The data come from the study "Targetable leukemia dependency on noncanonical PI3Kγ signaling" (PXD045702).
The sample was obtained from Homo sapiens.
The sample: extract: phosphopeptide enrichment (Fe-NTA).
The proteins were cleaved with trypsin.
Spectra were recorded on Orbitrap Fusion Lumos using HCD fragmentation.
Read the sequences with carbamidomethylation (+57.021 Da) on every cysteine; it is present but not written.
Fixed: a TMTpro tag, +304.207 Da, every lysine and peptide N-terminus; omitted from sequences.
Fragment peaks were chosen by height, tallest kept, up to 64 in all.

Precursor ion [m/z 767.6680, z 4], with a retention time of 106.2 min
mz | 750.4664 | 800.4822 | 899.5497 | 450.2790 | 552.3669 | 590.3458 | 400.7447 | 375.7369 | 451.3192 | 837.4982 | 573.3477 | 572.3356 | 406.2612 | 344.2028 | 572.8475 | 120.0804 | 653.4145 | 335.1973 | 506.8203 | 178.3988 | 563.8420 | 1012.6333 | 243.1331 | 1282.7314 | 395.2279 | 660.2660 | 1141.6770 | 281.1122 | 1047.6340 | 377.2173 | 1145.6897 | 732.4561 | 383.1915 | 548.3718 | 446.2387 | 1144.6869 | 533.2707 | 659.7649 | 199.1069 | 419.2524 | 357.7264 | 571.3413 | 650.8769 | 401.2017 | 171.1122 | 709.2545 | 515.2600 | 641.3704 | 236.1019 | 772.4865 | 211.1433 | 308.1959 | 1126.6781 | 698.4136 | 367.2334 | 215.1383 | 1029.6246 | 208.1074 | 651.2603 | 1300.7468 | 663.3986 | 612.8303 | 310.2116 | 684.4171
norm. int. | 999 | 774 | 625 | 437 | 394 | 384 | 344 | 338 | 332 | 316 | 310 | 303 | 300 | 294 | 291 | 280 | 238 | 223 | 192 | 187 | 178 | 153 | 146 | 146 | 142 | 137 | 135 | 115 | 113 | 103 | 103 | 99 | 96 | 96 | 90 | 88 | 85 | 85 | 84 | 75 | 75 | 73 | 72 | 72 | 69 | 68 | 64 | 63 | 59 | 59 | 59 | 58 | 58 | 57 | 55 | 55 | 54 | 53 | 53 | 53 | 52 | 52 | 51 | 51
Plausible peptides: {"TPSPLVLEGTIEQSS[Phospho]PPLSPTTK": "more likely than not", "TPSPLVLEGTIEQS[Phospho]SPPLSPTTK": "less likely", "TPSPLVLEGT[Phospho]IEQSSPPLSPTTK": "less likely"}
The fragments leave the site open.
Source protein: Lymphocyte-specific protein 1 (LSP1, P33241); Species: Homo sapiens; Measured neutral mass: 3066.643 Da
Explained peaks for the leading candidate: 451.3192 y_1+ | 552.3669 y_2+ | 653.4145 y_3+ | 750.4664 y_4+ | 375.7369 y_4++ | 837.4982 y_5+ | 419.2524 y_5++ | 1047.6340 y_7+ | 1144.6869 y_8+ | 572.8475 y_8++ | 406.2612 b_1+ | 590.3458 b_3+ | 800.4822 b_5+ | 899.5497 b_6+ | 1012.6333 b_7+ | 1141.6770 b_8+ | 732.4561 y_4-H2O+ | 1029.6246 y_7-H2O+ | 1126.6781 y_8-H2O+ | 563.8420 y_8-H2O++ | 1300.7468 y_10-H3PO4+ | 650.8769 y_10-H3PO4++ | 572.3356 b_3-H2O+ | 772.4865 a_5+ | 171.1122 int PT-CO | 199.1069 int PT | 211.1433 int PL | 215.1383 int TI | 243.1331 int LE | 308.1959 int PPL | 310.2116 int PLV | 395.2279 int PSPL | 401.2017 int LEGT | 573.3477 y_8++ iso1 | 1145.6897 y_8+ iso1